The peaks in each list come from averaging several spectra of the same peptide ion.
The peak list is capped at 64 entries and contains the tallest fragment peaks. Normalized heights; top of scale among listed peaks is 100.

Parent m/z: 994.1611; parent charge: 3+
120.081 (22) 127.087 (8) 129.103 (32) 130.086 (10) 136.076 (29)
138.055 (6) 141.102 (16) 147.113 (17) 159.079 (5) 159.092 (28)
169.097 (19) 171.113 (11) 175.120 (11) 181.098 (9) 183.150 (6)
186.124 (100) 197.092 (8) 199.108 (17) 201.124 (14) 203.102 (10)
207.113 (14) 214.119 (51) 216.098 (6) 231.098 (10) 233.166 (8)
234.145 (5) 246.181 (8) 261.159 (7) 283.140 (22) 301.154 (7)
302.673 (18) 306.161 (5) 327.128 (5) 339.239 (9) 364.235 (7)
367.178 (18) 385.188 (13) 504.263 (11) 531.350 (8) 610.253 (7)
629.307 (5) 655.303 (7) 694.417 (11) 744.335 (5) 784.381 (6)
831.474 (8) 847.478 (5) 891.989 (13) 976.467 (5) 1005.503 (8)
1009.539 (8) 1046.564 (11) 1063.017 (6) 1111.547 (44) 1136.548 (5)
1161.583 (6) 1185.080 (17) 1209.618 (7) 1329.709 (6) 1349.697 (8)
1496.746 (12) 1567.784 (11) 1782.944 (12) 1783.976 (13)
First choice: NVSFDGTAGDAYPLKDGDNVLHYTALVK (confidence 0.90)
Modified residues: none
Calculated mass: 2979.4614 Da
Intensity explained: 43%
Stretches of unproven order: N1-V2, F4-D5, G6-Y12, P13-D16, G17-L21, T24-L26
Assigned peaks: 120.081 imm F, 129.103 y1-H2O, 130.086 y1-NH3, 136.076 imm Y, 147.113 y1, 186.124 a2, 197.092 b2-NH3, 214.119 b2, 246.181 y2, 283.140 b3-H2O, 301.154 b3, 339.239 PLK internal, 531.350 y5, 694.417 y6, 831.474 y7, 891.989 y16^2+, 1209.618 y23^2+, 1329.709 y12

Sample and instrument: Source species: Escherichia coli. The data were collected using HCD fragmentation.